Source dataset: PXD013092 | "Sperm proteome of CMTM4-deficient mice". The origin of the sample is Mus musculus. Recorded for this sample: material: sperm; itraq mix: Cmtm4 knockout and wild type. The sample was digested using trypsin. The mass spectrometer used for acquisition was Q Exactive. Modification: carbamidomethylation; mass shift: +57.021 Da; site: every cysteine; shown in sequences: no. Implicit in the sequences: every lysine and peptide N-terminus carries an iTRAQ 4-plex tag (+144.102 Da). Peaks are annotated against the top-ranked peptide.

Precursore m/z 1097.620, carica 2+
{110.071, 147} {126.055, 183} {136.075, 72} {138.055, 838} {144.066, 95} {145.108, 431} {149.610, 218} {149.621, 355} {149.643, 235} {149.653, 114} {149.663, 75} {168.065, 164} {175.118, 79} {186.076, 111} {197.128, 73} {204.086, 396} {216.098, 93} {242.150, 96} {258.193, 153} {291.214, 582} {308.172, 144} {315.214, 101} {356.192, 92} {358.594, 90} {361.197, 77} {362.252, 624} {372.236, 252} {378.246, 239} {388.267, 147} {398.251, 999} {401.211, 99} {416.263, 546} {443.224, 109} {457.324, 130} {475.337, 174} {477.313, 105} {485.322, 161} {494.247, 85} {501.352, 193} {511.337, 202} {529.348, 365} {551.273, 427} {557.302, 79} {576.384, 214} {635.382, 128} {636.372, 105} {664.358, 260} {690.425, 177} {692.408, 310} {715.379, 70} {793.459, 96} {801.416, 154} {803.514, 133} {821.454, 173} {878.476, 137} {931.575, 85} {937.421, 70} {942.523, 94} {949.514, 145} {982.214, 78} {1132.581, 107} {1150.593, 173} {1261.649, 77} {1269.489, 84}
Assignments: y1 (291.214), y2 (362.252), y3 (475.337), y4 (576.384), y5 (690.425), y6 (803.514), y7 (931.575), b1 (258.193), b2 (315.214), b3 (416.263), b4 (529.348), b5 (692.408), b6 (821.454), b7 (878.476), b8 (949.514), b10 (1150.593), y3-H2O (457.324), b3-H2O (398.251), b4-H2O (511.337), b10-H2O (1132.581), a3 (388.267), a4 (501.352), a6 (793.459), internal-NT (216.098), internal-IQ (242.150), internal-NIQ (356.192), internal-SNIQ (443.224), immonium Y (136.075), tag ion (145.108)
Putative peptide: IGTIYEGASNIQLNTIAK
Match probability: 99%
Could also be: none close
Modified residues: only the fixed ones
Molecular formula: C92[13C]6H164N24[15N]2O30
Bond coverage: 16 of 17
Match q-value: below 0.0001
Protein match: Short/branched chain specific acyl-CoA dehydrogenase, mitochondrial (Acadsb, Q9DBL1)
Observed mass: 2193.225 Da
Residues the ladder does not order: S9-N10